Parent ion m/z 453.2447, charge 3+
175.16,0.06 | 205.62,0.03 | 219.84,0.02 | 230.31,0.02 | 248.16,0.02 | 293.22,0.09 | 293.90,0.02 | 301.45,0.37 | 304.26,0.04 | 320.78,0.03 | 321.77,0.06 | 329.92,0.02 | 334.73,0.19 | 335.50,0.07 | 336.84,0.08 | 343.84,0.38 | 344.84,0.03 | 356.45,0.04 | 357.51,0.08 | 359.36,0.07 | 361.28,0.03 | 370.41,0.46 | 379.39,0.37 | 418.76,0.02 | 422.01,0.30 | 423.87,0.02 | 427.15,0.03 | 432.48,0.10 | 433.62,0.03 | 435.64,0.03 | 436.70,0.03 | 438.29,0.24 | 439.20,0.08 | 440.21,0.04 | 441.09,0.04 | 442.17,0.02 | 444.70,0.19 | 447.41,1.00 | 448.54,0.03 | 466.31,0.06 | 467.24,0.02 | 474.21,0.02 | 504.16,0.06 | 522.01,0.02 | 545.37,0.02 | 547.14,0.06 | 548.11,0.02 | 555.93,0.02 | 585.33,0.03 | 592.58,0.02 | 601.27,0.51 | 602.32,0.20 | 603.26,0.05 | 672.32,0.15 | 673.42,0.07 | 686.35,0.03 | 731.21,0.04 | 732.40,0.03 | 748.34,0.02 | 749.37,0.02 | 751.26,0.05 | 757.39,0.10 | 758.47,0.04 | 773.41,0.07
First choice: (tmt)-AHFTAPSNQR
Probability: 0.99
Precursor error: +1.6 ppm; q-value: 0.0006; Source protein: 60S ribosomal protein L26 (PAPYR_5288, A0ABQ8UN77); Residues: 18-27; Measured neutral mass: 1356.712 Da
Ion assignments: 447.41 prec-H2O+++; 601.27 y5+; 370.41 b5-H2O++; 343.84 b4++; 379.39 b5++; 301.45 y5++; 438.29 b2+; 602.32 y5+ 13C; 334.73 b4-H2O++; 672.32 y6+; 757.39 b5+; 293.22 b3++; 336.84 y6++; 439.20 b2+ 13C; 773.41 y7+; 673.42 y6+ 13C; 504.16 y4+; 175.16 y1+; 758.47 b5+ 13C; 686.35 b4+; 585.33 b3+

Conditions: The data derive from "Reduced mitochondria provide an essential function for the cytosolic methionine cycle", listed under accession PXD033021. The sample was taken from Paratrimastix pyriformis. The peptides result from digestion with trypsin. Recorded with CID fragmentation (instrument: Orbitrap Fusion). Fragment tolerance: 0.5 m/z.